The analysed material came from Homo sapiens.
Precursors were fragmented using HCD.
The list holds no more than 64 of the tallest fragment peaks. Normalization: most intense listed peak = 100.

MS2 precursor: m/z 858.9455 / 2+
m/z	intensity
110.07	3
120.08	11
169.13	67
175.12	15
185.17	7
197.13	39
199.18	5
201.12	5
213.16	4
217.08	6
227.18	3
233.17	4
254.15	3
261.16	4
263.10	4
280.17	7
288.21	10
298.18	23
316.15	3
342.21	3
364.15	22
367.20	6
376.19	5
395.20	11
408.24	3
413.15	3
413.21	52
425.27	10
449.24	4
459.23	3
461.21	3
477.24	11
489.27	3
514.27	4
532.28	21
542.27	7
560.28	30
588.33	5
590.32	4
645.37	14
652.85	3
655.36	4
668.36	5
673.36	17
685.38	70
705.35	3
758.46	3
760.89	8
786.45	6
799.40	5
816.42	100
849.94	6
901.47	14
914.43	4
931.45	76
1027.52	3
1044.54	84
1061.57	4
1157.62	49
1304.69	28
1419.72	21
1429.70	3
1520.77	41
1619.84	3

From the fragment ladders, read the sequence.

Precursor m/z = 858.9455, charge = 2+, neutral mass = 1715.876 Da.

Starting from water plus a proton (19.018), the y series reads from the C-terminus:
y1 175.12: +156.10 = R
y2 288.21: +113.09 = L/I
y3 425.27: +137.06 = H
y4 588.33: +163.06 = Y
y5 685.38: +97.05 = P
y6 816.42: +131.04 = M
y7 931.45: +115.03 = D
y8 1044.54: +113.09 = L/I
y9 1157.62: +113.08 = L/I
y10 1304.69: +147.07 = F
y11 1419.72: +115.03 = D
y12 1520.77: +101.05 = T
y13 1619.84: +99.07 = V
From the last y ion up to MH+: 97.04 = P

b series, reading in from the N-terminus, initial value a proton (1.007):
b2 197.13: +196.12 = a gap (could be P + V, in either order)
b3 298.18: +101.05 = T
b4 413.21: +115.03 = D
b5 560.28: +147.07 = F
b6 673.36: +113.08 = L/I
b7 786.45: +113.09 = L/I
b8 901.47: +115.02 = D
b? 1429.70: +528.23 = a gap that this step does not resolve
Step from the last b ion to MH+ less water: 269.17 = a gap (could be L/I + R, in either order)

The peptide assignment is PVTDFLLDMPYHIR, for which the calculated mass is 1715.871 Da. These steps cannot tell L from I.

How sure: 99%
What each peak is:
| m/z | ion |
|---|---|
| 175.12 | y1 |
| 288.21 | y2 |
| 425.27 | y3 |
| 588.33 | y4 |
| 685.38 | y5 |
| 816.42 | y6 |
| 931.45 | y7 |
| 1044.54 | y8 |
| 1157.62 | y9 |
| 1304.69 | y10 |
| 652.85 | y10²⁺ |
| 1419.72 | y11 |
| 1520.77 | y12 |
| 760.89 | y12²⁺ |
| 1619.84 | y13 |
| 197.13 | b2 |
| 298.18 | b3 |
| 413.21 | b4 |
| 560.28 | b5 |
| 673.36 | b6 |
| 786.45 | b7 |
| 901.47 | b8 |
| 1429.70 | b12 |
| 408.24 | y3-NH3 |
| 668.36 | y5-NH3 |
| 799.40 | y6-NH3 |
| 914.43 | y7-NH3 |
| 1027.52 | y8-NH3 |
| 280.17 | b3-H2O |
| 395.20 | b4-H2O |
| 542.27 | b5-H2O |
| 169.13 | a2 |
| 532.28 | a5 |
| 645.37 | a6 |
| 849.94 | parent-H2O²⁺ |
| 199.18 | internal-LL-CO |
| 201.12 | internal-VT |
| 217.08 | internal-TD |
| 227.18 | internal-LL |
| 233.17 | internal-FL-CO |
| 261.16 | internal-FL |
| 263.10 | internal-DF |
| 316.15 | internal-VTD |
| 342.21 | internal-LLD |
| 364.15 | internal-TDF |
| 376.19 | internal-DFL |
| 477.24 | internal-TDFL |
| 489.27 | internal-DFLL |
| 110.07 | imm H |
| 120.08 | imm F |